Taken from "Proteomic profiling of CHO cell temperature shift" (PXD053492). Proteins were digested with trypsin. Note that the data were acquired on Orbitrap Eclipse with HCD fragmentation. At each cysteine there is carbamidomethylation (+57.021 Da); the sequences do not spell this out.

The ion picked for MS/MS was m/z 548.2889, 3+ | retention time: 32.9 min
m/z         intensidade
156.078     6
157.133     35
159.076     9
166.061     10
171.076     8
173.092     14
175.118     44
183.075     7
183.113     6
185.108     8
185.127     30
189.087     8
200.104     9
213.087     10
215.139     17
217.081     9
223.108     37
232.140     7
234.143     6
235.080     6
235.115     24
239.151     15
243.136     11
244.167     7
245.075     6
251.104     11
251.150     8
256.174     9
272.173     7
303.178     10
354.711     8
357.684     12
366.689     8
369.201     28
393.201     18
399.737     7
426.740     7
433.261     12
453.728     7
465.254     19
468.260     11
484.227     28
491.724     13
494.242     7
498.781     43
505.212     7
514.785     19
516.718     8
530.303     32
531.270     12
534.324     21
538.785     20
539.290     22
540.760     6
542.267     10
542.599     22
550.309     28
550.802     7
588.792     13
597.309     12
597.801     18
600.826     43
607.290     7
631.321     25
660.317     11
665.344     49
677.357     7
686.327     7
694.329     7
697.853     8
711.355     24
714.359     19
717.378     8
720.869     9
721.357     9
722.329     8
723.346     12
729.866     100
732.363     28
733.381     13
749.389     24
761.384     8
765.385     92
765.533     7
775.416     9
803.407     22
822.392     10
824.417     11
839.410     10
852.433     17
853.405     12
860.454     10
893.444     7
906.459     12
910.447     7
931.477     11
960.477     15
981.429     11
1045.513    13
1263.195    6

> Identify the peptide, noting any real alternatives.
- IAEETAVAQRPGGSTR (confidence 0.99)

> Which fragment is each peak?
175.12  y1
465.25  y9++
514.79  y10++
550.31  y11++
600.83  y12++
665.34  y13++
729.87  y14++
765.39  y15++
185.13  b2
714.36  b7
720.87  y14-H2O++
721.36  y14-NH3++
157.13  a2
Looks chimeric with: VRPDYTAQNLDHGR, charge 3, m/z 547.94; its peaks: y2 232.14, b2 256.17, y3 369.20, y4 484.23, y5 597.31, b5 631.32, y6 711.36, b6 732.36, b7 803.41, y7 839.41, y8 910.45